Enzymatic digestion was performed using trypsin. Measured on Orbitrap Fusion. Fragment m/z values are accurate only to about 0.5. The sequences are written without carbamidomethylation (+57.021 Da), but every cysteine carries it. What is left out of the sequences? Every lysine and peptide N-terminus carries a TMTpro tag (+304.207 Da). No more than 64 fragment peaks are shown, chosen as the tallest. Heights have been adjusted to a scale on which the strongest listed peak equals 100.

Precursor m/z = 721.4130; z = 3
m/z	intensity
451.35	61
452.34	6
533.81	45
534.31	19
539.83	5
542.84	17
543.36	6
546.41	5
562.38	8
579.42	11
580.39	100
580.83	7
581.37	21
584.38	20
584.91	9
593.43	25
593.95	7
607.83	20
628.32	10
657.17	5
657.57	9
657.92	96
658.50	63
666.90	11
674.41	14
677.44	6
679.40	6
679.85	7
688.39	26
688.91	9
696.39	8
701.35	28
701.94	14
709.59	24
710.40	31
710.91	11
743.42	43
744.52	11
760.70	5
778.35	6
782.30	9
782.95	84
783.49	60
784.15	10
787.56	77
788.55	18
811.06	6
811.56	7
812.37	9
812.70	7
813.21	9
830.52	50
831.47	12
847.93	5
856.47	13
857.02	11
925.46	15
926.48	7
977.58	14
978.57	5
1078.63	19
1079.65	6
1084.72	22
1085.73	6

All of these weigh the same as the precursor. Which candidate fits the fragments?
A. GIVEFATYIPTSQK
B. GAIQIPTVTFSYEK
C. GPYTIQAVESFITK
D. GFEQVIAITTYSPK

Answer B: GAIQIPTVTFSYEK. Series b and y, matched ions: 5 for A, 12 for B, 2 for C and 2 for D.

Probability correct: 0.99
Peak identities: 451.35 -> y1 +K | 580.39 -> y2 +E | 743.42 -> y3 +Y | 830.52 -> y4 +S | 977.58 -> y5 +F | 1078.63 -> y6 +T | 539.83 -> y6 2+ | 688.39 -> y9 2+ +PTV | 546.41 -> b3 +GAI | 674.41 -> b4 +Q | 787.56 -> b5 +I | 1084.72 -> b8 +PTV | 542.84 -> b8 2+ | 593.43 -> b9 2+ +T | 666.90 -> b10 2+ +F | 710.40 -> b11 2+ +S | 562.38 -> y2-H2O | 679.40 -> y9-H2O 2+ | 533.81 -> b8-H2O 2+ | 584.38 -> b9-H2O 2+ | 657.92 -> b10-H2O 2+ | 782.95 -> b12-H2O 2+ | 452.34 -> y1 M+1 | 744.52 -> y3 M+1 | 788.55 -> b5 M+1 | 831.47 -> y4 M+1 | 978.57 -> y5 M+1 | 1079.65 -> y6 M+1 | 1085.73 -> b8 M+1